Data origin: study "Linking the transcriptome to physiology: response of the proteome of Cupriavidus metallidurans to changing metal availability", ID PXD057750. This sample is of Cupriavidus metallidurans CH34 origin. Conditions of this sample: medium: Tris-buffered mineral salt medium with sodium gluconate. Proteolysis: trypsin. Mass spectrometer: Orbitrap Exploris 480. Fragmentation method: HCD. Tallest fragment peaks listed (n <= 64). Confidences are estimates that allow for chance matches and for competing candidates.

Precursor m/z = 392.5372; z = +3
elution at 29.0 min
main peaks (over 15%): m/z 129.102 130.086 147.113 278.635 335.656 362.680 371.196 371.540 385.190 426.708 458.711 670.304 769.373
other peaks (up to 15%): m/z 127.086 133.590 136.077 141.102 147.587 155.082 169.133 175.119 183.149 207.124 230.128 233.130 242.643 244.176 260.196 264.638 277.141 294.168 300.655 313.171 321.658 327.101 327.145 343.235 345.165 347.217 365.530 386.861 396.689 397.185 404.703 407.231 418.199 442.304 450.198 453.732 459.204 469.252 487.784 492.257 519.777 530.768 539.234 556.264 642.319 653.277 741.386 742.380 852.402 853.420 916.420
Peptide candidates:
1. HRFDNVM[+15.9949]LK, 0.99
Elemental formula: C51H82N16O14S
Explained intensity: 60%
Bond coverage: 7 of 8
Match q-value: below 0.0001
Neutral mass: 1174.590 Da
Peak identities:
ion	m/z
y1-H2O	129.102
b4 2+	278.635
b6 2+	385.190
b5 2+	335.656
y1-NH3	130.086
b5	670.304
y1	147.113
b6	769.373
b7 2+	458.711
b2 2+	147.587
y3-CH4SO	343.235
y2	260.196
b5-NH3 2+	327.145
b4	556.264
b2	294.168
b5-NH3	653.277
b2-NH3	277.141
y3	407.231
y8 2+	519.777
p-NH3 3+	386.861
y4-CH4SO	442.304
b7	916.420
b7-NH3 2+	450.198
b4-NH3	539.234